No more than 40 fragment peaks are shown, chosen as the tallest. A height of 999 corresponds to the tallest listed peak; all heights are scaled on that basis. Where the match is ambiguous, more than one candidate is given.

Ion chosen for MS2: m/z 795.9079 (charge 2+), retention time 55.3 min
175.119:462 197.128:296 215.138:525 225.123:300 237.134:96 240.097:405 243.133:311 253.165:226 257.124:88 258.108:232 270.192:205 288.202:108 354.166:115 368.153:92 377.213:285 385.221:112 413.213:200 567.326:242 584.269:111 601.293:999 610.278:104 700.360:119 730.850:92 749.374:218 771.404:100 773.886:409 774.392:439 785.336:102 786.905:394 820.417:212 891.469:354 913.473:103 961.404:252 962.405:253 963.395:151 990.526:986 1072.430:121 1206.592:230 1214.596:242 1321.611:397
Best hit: IRDTDVAAATAETTR, probability 99%
Modified residues: none
Chemical formula: C64H111N21O26
Theoretical neutral mass: 1589.8009 Da
Error: +0.2 ppm
Neutral mass: 1589.801 Da
Peak annotations: 601.29 [b5] | 990.53 [y10] | 175.12 [y1] | 1321.61 [y13] | 786.91 [precursor-H2O²⁺] | 377.21 [y3] | 1214.60 [b12] | 1206.59 [y12] | 253.17 [b2-NH3] | 749.37 [y7] | 820.42 [y8] | 270.19 [b2] | 413.21 [b8-NH3²⁺] | 700.36 [b6] | 385.22 [b3] | 584.27 [b5-NH3] | 913.47 [b9] | 771.40 [b7] | 730.85 [y14-NH3²⁺]

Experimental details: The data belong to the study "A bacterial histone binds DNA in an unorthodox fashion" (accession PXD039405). Conditions of this sample: organism: Bdellovibrio bacteriovorus; material: cells; extract: whole cell extract; method: Q Exactive, HCD, 120 min gradient. The protease used was trypsin. Fragmented using HCD.